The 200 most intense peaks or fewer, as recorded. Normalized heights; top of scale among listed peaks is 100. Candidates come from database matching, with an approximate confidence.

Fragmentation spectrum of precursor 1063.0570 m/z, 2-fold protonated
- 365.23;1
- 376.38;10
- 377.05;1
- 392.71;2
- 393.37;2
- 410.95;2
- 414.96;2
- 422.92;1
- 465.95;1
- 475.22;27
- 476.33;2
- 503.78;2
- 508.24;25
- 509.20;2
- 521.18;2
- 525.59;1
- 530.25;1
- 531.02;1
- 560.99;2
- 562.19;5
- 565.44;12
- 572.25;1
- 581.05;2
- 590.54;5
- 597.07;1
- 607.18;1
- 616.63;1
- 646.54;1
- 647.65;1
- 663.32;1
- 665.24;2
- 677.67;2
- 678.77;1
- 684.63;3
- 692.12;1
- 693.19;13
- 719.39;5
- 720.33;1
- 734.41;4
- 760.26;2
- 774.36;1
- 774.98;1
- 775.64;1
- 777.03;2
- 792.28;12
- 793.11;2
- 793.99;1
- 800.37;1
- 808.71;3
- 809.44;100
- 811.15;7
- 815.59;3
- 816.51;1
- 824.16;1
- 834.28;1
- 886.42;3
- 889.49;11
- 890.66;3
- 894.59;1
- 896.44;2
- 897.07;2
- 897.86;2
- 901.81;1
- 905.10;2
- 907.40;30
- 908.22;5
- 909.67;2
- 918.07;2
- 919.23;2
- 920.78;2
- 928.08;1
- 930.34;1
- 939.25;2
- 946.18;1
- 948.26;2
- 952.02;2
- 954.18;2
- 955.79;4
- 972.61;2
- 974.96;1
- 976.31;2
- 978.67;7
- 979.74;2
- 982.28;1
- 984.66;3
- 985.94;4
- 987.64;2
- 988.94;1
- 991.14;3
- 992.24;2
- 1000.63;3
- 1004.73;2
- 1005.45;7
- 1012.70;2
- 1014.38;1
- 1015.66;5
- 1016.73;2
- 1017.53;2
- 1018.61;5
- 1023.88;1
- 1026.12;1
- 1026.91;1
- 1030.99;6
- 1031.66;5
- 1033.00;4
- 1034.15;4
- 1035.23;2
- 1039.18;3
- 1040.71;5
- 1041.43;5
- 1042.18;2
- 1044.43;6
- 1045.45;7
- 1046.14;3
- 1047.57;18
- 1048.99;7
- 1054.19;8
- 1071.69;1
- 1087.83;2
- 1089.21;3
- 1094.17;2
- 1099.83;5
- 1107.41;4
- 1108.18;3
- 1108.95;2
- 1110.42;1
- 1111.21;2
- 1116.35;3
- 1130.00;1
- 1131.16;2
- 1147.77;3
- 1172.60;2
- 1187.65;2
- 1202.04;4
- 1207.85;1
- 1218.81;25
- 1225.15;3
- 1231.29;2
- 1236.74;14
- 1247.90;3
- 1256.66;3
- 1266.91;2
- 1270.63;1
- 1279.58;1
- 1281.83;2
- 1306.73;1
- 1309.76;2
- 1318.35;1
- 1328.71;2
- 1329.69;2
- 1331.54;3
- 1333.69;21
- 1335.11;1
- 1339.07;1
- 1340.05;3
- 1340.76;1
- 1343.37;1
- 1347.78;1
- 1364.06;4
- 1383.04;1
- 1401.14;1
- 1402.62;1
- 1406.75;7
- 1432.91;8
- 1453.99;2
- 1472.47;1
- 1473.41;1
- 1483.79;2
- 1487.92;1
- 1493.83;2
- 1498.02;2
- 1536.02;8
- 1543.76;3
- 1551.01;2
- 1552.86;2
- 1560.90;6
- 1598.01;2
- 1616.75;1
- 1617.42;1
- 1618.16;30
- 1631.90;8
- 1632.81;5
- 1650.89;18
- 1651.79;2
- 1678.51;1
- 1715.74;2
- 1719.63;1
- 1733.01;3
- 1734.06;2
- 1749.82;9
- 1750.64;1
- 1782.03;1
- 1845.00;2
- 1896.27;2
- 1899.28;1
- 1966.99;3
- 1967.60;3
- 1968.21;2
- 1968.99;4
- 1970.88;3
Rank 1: [TMT6plex]-YTAQVDAEEK[Acetyl]EDVK[TMT6plex] (99%)
Mods: a TMT 6/10/11-plex tag on the N-terminus, acetylation on K10 and a TMT 6/10/11-plex tag on K14
Chemical formula: C87[13C]8H151N19[15N]2O33
Precursor error: +0.1 ppm
Intensity explained: 35%
Backbone bonds with an ion: 13 of 13
Protein: ATP synthase peripheral stalk subunit d, mitochondrial (ATP5PD, O75947)
Position in protein: 86-99
Neutral mass: 2124.099 Da
Residues the ladder does not order: none
Peak annotations:
376.38 y1
475.22 y2
590.54 y3
719.39 y4
1018.61 y6
1147.77 y7
1218.81 y8
1333.69 y9
1432.91 y10
1560.90 y11
1631.90 y12
393.37 b1
565.44 b3
693.19 b4
792.28 b5
907.40 b6
978.67 b7
1236.74 b9
1406.75 b10
1536.02 b11
1650.89 b12
1749.82 b13
1000.63 y6-H2O
1543.76 y11-NH3
889.49 y5 or b6-H2O
720.33 y4 isotope
793.11 b5 isotope
908.22 b6 isotope
979.74 b7 isotope
1651.79 b12 isotope
1750.64 b13 isotope

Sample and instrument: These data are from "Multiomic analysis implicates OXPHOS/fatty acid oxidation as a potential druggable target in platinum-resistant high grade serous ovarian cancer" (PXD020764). Sample: Homo sapiens. The sample: material: cells; health: high grade serous ovarian cancer; extract: acetyl-lysine peptide enrichment (acetylome); multiplexed conditions: cell line pairs (platinum-sensitive and resistant), carboplatin 8 h, 24 h or vehicle, plus bridge channel. enzyme=trypsin. Acquired on Orbitrap Fusion with CID. Fragment m/z values are accurate only to about 0.5.